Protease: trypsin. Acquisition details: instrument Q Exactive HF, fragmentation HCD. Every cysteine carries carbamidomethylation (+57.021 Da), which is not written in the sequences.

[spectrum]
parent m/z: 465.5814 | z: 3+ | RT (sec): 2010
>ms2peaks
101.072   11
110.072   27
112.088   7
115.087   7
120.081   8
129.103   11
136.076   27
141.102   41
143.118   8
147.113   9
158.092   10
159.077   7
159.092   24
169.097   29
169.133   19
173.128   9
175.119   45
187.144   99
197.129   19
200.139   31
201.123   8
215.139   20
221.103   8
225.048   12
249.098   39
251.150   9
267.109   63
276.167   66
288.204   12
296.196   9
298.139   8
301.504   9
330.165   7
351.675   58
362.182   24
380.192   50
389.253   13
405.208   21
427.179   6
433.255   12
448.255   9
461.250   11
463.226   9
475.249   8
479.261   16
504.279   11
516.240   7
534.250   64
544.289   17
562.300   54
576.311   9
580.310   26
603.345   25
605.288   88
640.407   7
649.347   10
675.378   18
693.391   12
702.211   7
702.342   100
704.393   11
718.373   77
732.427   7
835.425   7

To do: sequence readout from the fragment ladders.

For the precursor at m/z 465.5814 in charge state 3+, the neutral mass is 1393.722 Da.

The y-ion series, read from the C-terminus, with a start of 19.018 (water plus a proton):
y1 175.119: +156.101 = R
y2 276.167: +101.048 = T
y3 405.208: +129.041 = E
y4 534.250: +129.042 = E
y5 605.288: +71.038 = A
y6 702.342: +97.054 = P
From the final y ion to the whole peptide (MH+): 692.39 = residues not identified by this step

b ions read from the N-terminal end; the starting point is a proton (1.007):
b2 267.109: +266.102 = a gap consistent with E + H
b3 380.192: +113.083 = L/I
b4 479.261: +99.069 = V
b5 580.310: +101.049 = T
b6 693.391: +113.081 = L/I

Putting the steps together: [266.102]LVTLPAEETR. This is not a full sequence. Each L may be isoleucine.

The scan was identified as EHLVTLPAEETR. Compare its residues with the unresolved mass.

266.102 = EH (calculated 266.102)
Total: 1393.720 Da calculated, 1393.722 Da from the precursor.

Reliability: 99%
Peak annotations: 110.072 = Imm-H; 112.088 = Imm-R-NH3; 141.102 = int(PA-CO); 158.092 = y1-NH3+; 169.097 = int(PA); 173.128 = int(VT-CO); 175.119 = y1+; 187.144 = int(TL-CO); 197.129 = int(TL-H2O); 201.123 = int(VT); 215.139 = int(TL); 249.098 = b2-H2O+; 251.150 = int(HL); 267.109 = b2+; 276.167 = y2+; 298.139 = int(PAE); 351.675 = y6++; 362.182 = b3-H2O+; 380.192 = b3+; 405.208 = y3+; 427.179 = int(PAEE); 461.250 = b4-H2O+; 479.261 = b4+; 516.240 = y4-H2O+; 534.250 = y4+; 562.300 = b5-H2O+; 580.310 = b5+; 605.288 = y5+; 675.378 = b6-H2O+; 693.391 = b6+; 702.342 = y6+